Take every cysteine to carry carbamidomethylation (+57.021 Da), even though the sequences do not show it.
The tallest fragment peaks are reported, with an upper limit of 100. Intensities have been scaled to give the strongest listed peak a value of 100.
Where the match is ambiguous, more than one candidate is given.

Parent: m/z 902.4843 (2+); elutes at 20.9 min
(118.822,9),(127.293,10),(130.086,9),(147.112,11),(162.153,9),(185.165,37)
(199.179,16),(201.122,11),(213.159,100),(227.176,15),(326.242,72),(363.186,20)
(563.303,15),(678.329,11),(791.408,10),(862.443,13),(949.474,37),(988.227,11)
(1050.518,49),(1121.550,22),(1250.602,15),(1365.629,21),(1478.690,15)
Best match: VLLLDEATSALDTVSEK
Probability: 99%
PTMs: none
Molecular formula: C78H134N18O30
Theoretical neutral mass: 1802.9513 Da
Precursor error: +1.5 ppm
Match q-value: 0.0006
Fragment ions: y1 147.112, y3 363.186, y5 563.303, y6 678.329, y7 791.408, y8 862.443, y9 949.474, y10 1050.518, y11 1121.550, y12 1250.602, y13 1365.629, y14 1478.690, b2 213.159, b3 326.242, y1-NH3 130.086, a2 185.165, int(TV) 201.122

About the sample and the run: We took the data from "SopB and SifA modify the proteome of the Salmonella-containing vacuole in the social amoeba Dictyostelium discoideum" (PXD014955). The study covers Dictyostelium discoideum and Salmonella enterica subsp. enterica serovar Typhimurium str. 14028S. Sample conditions: fraction: gel slice 1. Proteins were cut into peptides with trypsin. Acquired on Q Exactive with HCD.